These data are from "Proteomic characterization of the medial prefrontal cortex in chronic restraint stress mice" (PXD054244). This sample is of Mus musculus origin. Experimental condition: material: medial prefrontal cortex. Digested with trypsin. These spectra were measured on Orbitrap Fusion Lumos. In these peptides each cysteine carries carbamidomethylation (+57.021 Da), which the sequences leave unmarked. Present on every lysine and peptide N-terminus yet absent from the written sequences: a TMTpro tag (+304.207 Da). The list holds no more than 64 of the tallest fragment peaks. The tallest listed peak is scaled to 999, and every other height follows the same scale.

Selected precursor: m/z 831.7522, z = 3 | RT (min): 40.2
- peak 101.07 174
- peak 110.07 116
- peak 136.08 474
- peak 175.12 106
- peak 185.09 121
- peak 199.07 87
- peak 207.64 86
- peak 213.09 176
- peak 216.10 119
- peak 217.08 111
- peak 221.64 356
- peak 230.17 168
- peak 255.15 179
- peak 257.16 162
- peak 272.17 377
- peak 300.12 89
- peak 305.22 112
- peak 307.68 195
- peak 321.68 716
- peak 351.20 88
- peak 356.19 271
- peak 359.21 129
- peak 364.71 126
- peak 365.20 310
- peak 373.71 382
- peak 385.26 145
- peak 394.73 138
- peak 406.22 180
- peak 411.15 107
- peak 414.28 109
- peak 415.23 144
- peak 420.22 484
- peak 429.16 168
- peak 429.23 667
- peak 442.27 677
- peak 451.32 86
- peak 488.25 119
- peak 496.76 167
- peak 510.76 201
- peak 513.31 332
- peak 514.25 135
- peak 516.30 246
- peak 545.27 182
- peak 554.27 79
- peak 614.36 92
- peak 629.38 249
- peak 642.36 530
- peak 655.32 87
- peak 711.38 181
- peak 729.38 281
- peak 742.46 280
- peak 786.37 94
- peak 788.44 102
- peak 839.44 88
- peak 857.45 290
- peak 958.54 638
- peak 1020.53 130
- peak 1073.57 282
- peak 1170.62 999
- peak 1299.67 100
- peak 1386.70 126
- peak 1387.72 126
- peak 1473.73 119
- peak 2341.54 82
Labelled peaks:
175.12  y1
272.17  y2
385.26  y3
516.30  y4
629.38  y5
742.46  y6
958.54  y8
1073.57  y9
1170.62  y10
1299.67  y11
1386.70  y12
1473.73  y13
442.27  b1
221.64  b1^2+
513.31  b2
257.16  b2^2+
642.36  b3
321.68  b3^2+
729.38  b4
365.20  b4^2+
857.45  b5
429.23  b5^2+
510.76  b6^2+
554.27  b7^2+
255.15  y2-NH3
711.38  b4-H2O
356.19  b4-H2O^2+
839.44  b5-H2O
420.22  b5-H2O^2+
545.27  b7-H2O^2+
414.28  a1
614.36  a3
185.09  internal-PD-CO
199.07  internal-ES-H2O
213.09  internal-PD
216.10  internal-SQ
217.08  internal-ES
300.12  internal-PDS
429.16  internal-SEPD
101.07  imm. Q
110.07  imm. H
136.08  imm. Y
305.22  intact tag
Putative peptide: HAESQYSSEPDSELLMLPR
Confidence: 0.99
Elemental formula: C101[13C]7H170N26[15N]2O37S | Monoisotopic mass: 2492.2178 Da | Backbone bonds with an ion: 17 of 18 | Source protein: Regulating synaptic membrane exocytosis protein 1 (Rims1, Q99NE5) | Species: Mus musculus | Measured neutral mass: 2492.235 Da | Order not shown by the fragments: S12-E13